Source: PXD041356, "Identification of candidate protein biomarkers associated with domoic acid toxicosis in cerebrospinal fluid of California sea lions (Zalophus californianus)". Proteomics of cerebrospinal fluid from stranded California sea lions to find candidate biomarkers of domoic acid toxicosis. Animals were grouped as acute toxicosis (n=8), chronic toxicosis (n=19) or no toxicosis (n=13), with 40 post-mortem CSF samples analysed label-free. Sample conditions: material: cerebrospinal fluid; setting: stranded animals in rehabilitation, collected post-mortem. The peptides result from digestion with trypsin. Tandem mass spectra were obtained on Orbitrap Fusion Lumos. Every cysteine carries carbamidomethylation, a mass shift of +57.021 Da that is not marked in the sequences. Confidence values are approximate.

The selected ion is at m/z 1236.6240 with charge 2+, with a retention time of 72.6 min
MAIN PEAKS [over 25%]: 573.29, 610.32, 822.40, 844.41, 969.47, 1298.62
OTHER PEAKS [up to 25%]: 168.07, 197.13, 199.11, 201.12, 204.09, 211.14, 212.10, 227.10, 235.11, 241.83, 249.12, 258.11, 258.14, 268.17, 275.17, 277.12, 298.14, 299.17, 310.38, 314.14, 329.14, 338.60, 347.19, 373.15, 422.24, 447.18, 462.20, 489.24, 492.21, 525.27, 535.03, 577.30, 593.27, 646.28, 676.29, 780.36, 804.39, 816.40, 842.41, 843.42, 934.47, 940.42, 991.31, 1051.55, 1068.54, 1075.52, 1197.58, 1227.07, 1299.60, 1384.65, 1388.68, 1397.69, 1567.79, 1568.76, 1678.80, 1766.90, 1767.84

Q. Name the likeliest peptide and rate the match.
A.
  LTAGEAYAQGLVTEVFPDSTFQK [almost certain]

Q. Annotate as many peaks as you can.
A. b2-H2O at 197.13; int. VT at 201.12; int. AY at 235.11; int. TF at 249.12; int. AGE at 258.11; y2-NH3 at 258.14; b3-H2O at 268.17; y2 at 275.17; int. QGL at 299.17; int. AGEA at 329.14; y3 at 422.24; int. FPDS at 447.18; b6-H2O at 525.27; y5 at 610.32; int. PDSTFQ at 676.29; y7-H2O at 804.39; y7 at 822.40; y8 at 969.47; y9 at 1068.54; y10 at 1197.58; y11 at 1298.62; y12 at 1397.69; y14 at 1567.79; y15-NH3 at 1678.80; y16 at 1766.90

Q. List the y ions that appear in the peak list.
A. y2, y3, y5, y7, y8, y9, y10, y11, y12, y14 and y16.

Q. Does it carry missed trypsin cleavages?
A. No, none.

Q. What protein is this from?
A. Enoyl-CoA delta isomerase 2 (ECI2, A0A6J2DRK7), residues 312 to 334; it is shared, with other genes numbering 1.

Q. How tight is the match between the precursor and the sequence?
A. +4.6 ppm, based on a calculated m/z of 1236.6183.